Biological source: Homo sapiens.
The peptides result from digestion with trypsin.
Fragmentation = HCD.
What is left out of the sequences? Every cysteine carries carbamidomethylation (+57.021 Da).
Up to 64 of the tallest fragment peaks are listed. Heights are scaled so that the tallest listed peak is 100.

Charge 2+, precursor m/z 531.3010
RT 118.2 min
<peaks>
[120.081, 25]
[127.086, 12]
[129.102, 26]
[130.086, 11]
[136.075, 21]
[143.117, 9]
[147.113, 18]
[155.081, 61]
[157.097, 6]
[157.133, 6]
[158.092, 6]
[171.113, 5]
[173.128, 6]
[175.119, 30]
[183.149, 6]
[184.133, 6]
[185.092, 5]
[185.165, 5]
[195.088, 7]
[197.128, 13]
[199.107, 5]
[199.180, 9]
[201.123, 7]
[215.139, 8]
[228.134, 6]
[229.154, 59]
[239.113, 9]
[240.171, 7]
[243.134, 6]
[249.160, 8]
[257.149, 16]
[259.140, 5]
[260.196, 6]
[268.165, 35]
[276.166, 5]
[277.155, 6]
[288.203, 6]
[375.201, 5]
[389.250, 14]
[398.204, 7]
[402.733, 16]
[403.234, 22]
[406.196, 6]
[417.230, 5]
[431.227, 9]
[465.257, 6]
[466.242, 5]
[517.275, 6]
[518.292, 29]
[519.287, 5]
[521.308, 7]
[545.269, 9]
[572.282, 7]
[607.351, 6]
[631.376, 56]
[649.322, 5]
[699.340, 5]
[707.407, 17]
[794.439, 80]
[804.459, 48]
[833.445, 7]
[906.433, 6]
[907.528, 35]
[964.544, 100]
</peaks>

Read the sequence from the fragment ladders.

The precursor at m/z 531.3010, charge 2+, has a neutral mass of 1060.587 Da.

Here is the y series, read from the C-terminus and starting from water plus a proton (19.018):
y1 175.119: +156.101 = R
y2 276.166: +101.047 = T
y3 389.250: +113.084 = L/I
y4 518.292: +129.042 = E
y5 631.376: +113.084 = L/I
y6 794.439: +163.063 = Y
y7 907.528: +113.089 = L/I
y8 964.544: +57.016 = G
Between the last y ion and the whole peptide (MH+): 97.05 = P

Here is the b series, read from the N-terminus and starting from a proton (1.007):
b2 155.081: +154.074 = a gap consistent with G + P
b3 268.165: +113.084 = L/I
b4 431.227: +163.062 = Y

The sequence assigned to this spectrum is PGLYLELTR, and its computed mass is 1060.592 Da. The steps do not tell L from I, so the letters chosen there are not shown by the ladders.

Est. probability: 0.99
Peak annotations: 127.086 a_2, 136.075 imm(Y), 143.117 int. GL-CO, 155.081 b_2, 158.092 y_1-NH3, 171.113 int. GL, 175.119 y_1, 197.128 int. LT-H2O, 215.139 int. LT, 240.171 a_3, 243.134 int. LE, 249.160 int. LY-CO, 259.140 y_2-NH3, 268.165 b_3, 276.166 y_2, 277.155 int. LY, 389.250 y_3, 403.234 a_4, 406.196 int. YLE, 431.227 b_4, 518.292 y_4, 631.376 y_5, 794.439 y_6, 907.528 y_7, 964.544 y_8